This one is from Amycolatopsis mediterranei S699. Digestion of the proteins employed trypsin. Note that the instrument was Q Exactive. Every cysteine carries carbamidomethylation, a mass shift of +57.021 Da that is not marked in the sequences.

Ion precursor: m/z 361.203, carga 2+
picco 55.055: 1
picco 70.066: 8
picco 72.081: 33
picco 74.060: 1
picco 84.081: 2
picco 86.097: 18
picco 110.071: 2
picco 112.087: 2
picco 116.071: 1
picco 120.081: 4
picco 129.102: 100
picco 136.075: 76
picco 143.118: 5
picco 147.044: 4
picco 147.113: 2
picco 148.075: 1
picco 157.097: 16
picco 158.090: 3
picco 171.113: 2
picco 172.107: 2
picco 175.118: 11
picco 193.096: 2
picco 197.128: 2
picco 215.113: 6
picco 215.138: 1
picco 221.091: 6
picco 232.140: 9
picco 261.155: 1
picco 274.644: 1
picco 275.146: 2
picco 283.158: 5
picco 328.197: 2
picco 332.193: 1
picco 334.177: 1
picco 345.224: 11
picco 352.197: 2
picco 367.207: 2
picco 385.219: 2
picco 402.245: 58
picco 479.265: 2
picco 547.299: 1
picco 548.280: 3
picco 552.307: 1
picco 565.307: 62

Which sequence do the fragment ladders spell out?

The precursor has m/z 361.203 and charge 2+, which gives a neutral mass of 720.391 Da.

y ions, from the C-terminus, starting at water plus a proton (19.018):
y1 175.118: +156.100 = R
y2 232.140: +57.022 = G
y3 345.224: +113.084 = L/I
y4 402.245: +57.021 = G
y5 565.307: +163.062 = Y
End of the y ladder to MH+: 156.09 = possibly R, or G + V

Together the steps give (156.09 Da)YGLGR, with each open stretch written as its mass. Any L could be I.

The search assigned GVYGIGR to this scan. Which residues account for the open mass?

GV weighs 156.090, for the gap of 156.09.
Peptide mass: 720.392 Da (calculated).

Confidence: 99%
Ion assignments:
72.081  imm V
86.097  imm L/I
112.087  imm R-NH3
129.102  a2
136.075  imm Y
143.118  int(GI-CO)
157.097  b2
158.090  y1-NH3
171.113  int(GI)
175.118  y1
193.096  int(YG-CO)
215.113  y2-NH3
221.091  int(YG)
232.140  y2
274.644  y5-NH3(2+)
283.158  y5(2+)
328.197  y3-NH3
334.177  int(YGI)
345.224  y3
352.197  parent-H2O(2+)
385.219  y4-NH3
402.245  y4
548.280  y5-NH3
565.307  y5